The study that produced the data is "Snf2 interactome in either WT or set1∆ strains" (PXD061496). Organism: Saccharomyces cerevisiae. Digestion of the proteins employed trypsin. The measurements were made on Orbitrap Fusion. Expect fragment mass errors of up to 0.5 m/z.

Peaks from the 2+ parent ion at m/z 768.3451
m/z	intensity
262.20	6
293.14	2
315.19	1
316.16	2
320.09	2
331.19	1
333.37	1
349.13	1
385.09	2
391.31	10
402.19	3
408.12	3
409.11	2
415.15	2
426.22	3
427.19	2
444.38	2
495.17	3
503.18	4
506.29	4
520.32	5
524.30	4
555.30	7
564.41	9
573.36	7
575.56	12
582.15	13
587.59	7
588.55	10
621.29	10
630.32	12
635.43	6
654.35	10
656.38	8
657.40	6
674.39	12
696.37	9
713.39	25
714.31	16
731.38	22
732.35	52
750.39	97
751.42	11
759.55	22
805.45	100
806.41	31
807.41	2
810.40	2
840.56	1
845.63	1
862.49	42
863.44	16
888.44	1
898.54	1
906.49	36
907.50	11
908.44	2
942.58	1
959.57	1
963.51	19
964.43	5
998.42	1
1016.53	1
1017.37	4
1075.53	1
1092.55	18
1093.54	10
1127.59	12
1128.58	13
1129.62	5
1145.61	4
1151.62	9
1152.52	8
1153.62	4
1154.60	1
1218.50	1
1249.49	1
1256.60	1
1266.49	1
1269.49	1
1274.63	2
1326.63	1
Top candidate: LDSQE[Carbamidomethyl]TPSTEESR, probability 0.75; another sequence or form, probability 0.25
Neutral mass: 1534.676 Da
Matched peaks: 262.20 y2, 391.31 y3, 426.22 b4-H2O, 444.38 b4, 503.18 y4-NH3, 520.32 y4, 621.29 y5, 630.32 b5, 654.35 y11²⁺, 713.39 b6-H2O, 731.38 b6, 759.55 precursor-H2O²⁺, 805.45 y7, 806.41 y7 isotope, 810.40 b7-H2O, 906.49 y8, 907.50 y8 isotope, 1016.53 b9, 1092.55 y9, 1093.54 y9 isotope, 1127.59 b10-H2O, 1128.58 b10-NH3, 1129.62 b10-NH3 isotope, 1145.61 b10, 1274.63 b11